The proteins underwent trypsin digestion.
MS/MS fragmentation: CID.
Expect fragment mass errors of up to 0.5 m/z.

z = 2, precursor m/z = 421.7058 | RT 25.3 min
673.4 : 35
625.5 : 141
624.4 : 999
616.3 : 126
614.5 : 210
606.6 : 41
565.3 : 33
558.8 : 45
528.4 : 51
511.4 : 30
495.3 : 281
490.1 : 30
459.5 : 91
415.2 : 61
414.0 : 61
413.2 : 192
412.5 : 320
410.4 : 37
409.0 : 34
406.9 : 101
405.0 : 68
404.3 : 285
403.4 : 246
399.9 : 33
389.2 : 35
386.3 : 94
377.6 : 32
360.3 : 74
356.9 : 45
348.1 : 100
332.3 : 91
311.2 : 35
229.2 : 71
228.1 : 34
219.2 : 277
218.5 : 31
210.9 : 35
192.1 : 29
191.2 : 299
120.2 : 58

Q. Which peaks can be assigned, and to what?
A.
immonium F	120.2
a2	191.2
b2	219.2
y3	332.3
b3	348.1
y6++	386.3
parent-H2O++	412.5
y4	495.3
b4	511.4
y5	624.4
y5 iso1	625.5

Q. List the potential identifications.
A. AFEYANK, 0.95

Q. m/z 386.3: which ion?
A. What appears at m/z 386.3 is y6++, namely the last 6 residues (FEYANK), charge 2+.